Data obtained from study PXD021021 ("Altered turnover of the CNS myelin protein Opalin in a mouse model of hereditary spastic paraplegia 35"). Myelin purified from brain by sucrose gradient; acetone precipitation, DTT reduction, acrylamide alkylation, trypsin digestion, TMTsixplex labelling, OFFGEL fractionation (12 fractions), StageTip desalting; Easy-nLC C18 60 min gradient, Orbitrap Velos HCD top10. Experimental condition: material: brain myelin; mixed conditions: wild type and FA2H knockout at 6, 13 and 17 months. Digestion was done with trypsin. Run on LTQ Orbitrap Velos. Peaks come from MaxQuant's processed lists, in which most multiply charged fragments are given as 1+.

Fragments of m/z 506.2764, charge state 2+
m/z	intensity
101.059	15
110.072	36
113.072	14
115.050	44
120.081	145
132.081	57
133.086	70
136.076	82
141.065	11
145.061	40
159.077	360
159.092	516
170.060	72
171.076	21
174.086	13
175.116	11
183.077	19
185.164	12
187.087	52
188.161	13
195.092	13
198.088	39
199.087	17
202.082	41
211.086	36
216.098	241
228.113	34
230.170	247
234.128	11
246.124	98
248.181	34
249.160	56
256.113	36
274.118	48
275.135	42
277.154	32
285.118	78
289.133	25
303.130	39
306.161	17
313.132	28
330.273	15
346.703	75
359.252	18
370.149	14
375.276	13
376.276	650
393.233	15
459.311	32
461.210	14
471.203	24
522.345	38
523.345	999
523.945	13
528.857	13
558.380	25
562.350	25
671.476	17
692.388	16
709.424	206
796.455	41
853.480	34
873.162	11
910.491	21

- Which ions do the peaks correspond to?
  y1 at 376.28 | y2 at 523.35 | y3 at 709.42 | y4 at 796.46 | y5 at 853.48 | y6 at 910.49 | b2 at 159.08 | b3 at 216.10 | b4 at 303.13 | y1-NH3 at 359.25 | b2-H2O at 141.07 | b3-H2O at 198.09 | b4-H2O at 285.12 | b5-H2O at 471.20 | a4 at 275.14 | int(GG) at 115.05 | int(GS) at 145.06 | int(GGS) at 202.08 | int(SW-CO) at 246.12 | int(SW) at 274.12 | F immonium at 120.08 | W immonium at 159.09 | cleaved tag at 230.17

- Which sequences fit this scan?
  TGGSWFK(+229.16)
ID confidence: 0.99
Not ruled out: none close